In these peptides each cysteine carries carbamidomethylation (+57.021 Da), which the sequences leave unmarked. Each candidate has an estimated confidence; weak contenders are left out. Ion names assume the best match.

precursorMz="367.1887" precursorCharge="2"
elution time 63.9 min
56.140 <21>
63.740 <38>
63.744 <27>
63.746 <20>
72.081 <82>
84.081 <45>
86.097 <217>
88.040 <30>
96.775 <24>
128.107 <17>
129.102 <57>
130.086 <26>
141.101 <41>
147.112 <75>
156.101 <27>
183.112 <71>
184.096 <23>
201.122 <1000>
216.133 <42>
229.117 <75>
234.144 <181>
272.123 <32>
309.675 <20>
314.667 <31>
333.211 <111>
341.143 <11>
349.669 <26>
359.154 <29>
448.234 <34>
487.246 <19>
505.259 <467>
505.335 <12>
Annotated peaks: y1 = 147.11; y2 = 234.14; y3 = 333.21; y4 = 448.23; y5 = 505.26; y6(2+) = 309.68; b2 = 229.12; y1-H2O = 129.10; y1-NH3 = 130.09; y2-H2O = 216.13; y5-H2O = 487.25; a1 = 88.04; a2 = 201.12; GDV internal = 272.12; GDVS internal = 359.15; immonium V = 72.08; immonium K-NH3 = 84.08; immonium L/I = 86.10
Candidates:
#1 DLGDVSK (0.99)
PTMs: none; Chemical formula: C30H52N8O13; Share of listed intensity explained: 87%; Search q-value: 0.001; Precursor neutral mass: 732.363 Da; Residues whose order the peaks leave open: none

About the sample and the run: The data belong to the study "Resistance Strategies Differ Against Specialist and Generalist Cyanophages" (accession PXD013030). The sample: organism: Synechococcus; treatment: cyanophage infection. The proteins were cleaved with trypsin. The measurements used Q Exactive as the mass spectrometer and HCD for fragmentation.